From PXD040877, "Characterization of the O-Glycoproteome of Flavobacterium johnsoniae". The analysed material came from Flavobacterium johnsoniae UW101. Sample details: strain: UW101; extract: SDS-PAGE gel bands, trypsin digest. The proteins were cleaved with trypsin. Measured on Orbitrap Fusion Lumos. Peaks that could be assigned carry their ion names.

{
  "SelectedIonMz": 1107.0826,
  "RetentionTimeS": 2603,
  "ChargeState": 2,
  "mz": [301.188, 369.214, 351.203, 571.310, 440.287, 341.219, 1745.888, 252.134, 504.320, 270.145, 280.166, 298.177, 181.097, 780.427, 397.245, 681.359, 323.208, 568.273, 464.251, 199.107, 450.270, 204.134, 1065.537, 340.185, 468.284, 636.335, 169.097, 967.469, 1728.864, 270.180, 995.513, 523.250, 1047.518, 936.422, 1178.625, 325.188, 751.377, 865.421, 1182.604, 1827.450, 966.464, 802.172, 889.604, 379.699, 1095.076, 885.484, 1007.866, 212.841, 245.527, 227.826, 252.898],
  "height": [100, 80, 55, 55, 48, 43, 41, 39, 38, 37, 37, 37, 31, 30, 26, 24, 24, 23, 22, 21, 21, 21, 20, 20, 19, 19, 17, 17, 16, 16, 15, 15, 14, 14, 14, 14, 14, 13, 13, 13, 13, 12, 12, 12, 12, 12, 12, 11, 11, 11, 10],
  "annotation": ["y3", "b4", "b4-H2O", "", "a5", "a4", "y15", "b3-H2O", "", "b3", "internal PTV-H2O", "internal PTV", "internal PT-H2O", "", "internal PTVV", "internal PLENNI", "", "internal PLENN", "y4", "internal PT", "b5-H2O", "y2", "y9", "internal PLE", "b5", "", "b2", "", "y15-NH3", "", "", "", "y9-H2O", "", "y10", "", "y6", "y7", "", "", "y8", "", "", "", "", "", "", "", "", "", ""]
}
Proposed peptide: APTVVPLENNIVTNWTYPGK
ID confidence: secure
Formula: C102H157N25O30
Monoisotopic mass: 2212.1528 Da
Precursor mass error: -1.0 ppm
Share of listed intensity explained: 68%
Bonds covered: 12 of 19
Source protein: Uncharacterized protein (Fjoh_1486, A5FJV6)
Position in protein: 218-237
Measured neutral mass: 2212.151 Da
Stretches of unproven order: A1-P2, P6-N10, W15-T16, G19-K20